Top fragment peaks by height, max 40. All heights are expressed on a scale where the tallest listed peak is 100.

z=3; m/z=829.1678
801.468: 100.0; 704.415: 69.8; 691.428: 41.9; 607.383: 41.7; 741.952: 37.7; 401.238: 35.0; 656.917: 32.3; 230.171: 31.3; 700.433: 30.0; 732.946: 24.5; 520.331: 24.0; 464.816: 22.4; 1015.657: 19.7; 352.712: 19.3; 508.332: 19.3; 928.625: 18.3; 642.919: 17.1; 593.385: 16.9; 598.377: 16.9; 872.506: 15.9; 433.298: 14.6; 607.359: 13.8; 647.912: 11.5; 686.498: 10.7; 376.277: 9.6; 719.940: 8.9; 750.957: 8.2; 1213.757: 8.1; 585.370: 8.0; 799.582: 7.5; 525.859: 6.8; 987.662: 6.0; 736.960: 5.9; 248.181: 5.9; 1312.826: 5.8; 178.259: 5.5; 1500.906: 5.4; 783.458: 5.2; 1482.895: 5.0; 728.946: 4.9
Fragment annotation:
376.277	y1 +K(+229.16)
433.298	y2 +G
520.331	y3 +S
607.359	y4 +S
704.415	y5 +P
352.712	y5(2+)
801.468	y6 +P
401.238	y6(2+)
872.506	y7 +A
686.498	b2 +(+229.16)-VK(+229.16)
799.582	b3 +L
928.625	b4 +E
464.816	b4(2+)
1015.657	b5 +S
508.332	b5(2+)
1213.757	b7 +PT
607.383	b7(2+)
1312.826	b8 +V
656.917	b8(2+)
700.433	b9(2+) +S
1500.906	b10 +T
750.957	b10(2+)
783.458	y6-H2O
598.377	b7-H2O(2+)
647.912	b8-H2O(2+)
691.428	b9-H2O(2+)
1482.895	b10-H2O
741.952	b10-H2O(2+)
987.662	a5
230.171	whole tag
Proposed sequence: (+229.16)-VK(+229.16)LESPTVSTLAPPSSGK(+229.16)
Confidence in the match: 99%
Modified residues: a TMT 6/10/11-plex tag on the N-terminus, a TMT 6/10/11-plex tag on K2 and a TMT 6/10/11-plex tag on K18 | Monoisotopic mass: 2484.4772 Da | Mass error: +1.8 ppm | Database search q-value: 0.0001 | Species: Cricetulus griseus | Observed mass: 2484.482 Da | Residues the ladder does not order: V1-K2, P6-T7

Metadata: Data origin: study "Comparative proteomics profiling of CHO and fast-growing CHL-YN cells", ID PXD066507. organism=Cricetulus griseus. Proteins were subjected to digestion with trypsin. Mass spectrometer Orbitrap Fusion Lumos, fragmentation HCD.